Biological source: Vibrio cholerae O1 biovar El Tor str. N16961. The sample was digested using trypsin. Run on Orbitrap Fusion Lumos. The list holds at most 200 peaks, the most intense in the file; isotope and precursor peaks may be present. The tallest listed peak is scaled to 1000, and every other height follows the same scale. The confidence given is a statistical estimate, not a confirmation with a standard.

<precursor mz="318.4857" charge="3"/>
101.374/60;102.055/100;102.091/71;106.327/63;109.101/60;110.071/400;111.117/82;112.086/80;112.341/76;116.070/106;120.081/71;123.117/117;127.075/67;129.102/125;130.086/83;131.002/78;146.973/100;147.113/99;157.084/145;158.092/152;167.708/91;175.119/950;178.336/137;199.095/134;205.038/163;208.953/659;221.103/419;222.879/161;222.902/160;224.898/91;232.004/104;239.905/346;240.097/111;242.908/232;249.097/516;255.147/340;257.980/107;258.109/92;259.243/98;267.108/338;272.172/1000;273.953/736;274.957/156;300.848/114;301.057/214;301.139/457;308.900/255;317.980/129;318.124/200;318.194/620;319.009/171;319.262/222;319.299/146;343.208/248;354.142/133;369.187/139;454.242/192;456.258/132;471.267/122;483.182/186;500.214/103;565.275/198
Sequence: SEHEQAPR
Probability correct: 99%
Runners-up: none found
Calculated monoisotopic mass: 952.4363 Da | Backbone bonds with an ion: 6 of 7 | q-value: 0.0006 | Source protein: Heat shock protein HslJ (VC_1663, Q9KRH9) | Order taken from the database: S1-E2
Assignments: 102.055 imm. E, 110.071 imm. H, 112.086 imm. R-NH3, 158.092 y1-NH3, 175.119 y1, 255.147 y2-NH3, 272.172 y2, 343.208 y3, 354.142 b3, 369.187 y6^2+, 454.242 y4-NH3, 471.267 y4, 483.182 b4